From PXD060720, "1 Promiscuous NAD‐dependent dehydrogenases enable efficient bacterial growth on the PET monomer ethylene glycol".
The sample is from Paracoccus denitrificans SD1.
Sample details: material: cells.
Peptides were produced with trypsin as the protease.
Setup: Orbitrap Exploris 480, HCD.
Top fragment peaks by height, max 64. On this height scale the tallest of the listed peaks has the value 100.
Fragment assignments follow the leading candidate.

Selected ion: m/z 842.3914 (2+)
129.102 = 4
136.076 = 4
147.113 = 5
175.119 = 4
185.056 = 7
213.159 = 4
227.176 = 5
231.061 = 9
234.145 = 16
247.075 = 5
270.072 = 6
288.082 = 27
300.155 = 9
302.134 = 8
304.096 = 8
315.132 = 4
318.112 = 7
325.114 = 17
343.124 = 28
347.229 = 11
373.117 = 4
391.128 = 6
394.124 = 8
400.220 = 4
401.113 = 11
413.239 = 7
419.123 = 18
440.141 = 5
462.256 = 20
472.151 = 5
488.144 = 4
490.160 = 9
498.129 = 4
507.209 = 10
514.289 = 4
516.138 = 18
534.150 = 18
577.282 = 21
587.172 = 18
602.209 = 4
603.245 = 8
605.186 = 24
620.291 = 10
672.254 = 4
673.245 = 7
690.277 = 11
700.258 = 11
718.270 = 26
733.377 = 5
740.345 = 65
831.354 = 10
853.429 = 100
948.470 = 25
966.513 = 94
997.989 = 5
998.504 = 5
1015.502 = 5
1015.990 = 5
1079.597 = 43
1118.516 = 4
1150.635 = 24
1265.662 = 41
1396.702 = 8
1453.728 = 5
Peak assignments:
| m/z | ion |
|---|---|
| 853.43 | y7+ |
| 966.51 | y8+ |
| 740.35 | y6+ |
| 1079.60 | y9+ |
| 1265.66 | y11+ |
| 288.08 | b3+ |
| 718.27 | b7+ |
| 605.19 | b6+ |
| 1150.64 | y10+ |
| 577.28 | y5+ |
| 462.26 | y4+ |
| 419.12 | b4+ |
| 516.14 | b5-H2O+ |
| 587.17 | b6-H2O+ |
| 534.15 | b5+ |
| 234.15 | y2+ |
| 700.26 | b7-H2O+ |
| 690.28 | a7+ |
| 347.23 | y3+ |
| 401.11 | b4-H2O+ |
| 831.35 | b8+ |
| 507.21 | int IYDD |
| 300.16 | int DAL |
| 231.06 | b2+ |
| 394.12 | int YDD |
| 1396.70 | y12+ |
| 304.10 | int N(deam)GM |
| 413.24 | int DALI |
| 318.11 | int MDA |
| 270.07 | b3-H2O+ |
| 391.13 | a4+ |
| 147.11 | y1+ |
| 247.08 | int MD |
| 1453.73 | y13+ |
| 227.18 | int LI |
| 136.08 | imm Y |
| 129.10 | y1-H2O+ |
Call: DN(deam)GMDALIIYDDLSK, very strong, 98%
Molecular formula: C72H114N16O28S; Calculated mass: 1682.7709 Da; Error: -1.6 ppm; Share of listed intensity explained: 79%; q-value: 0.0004; Organism: Paracoccus denitrificans; Residues whose order the peaks leave open: D1-N2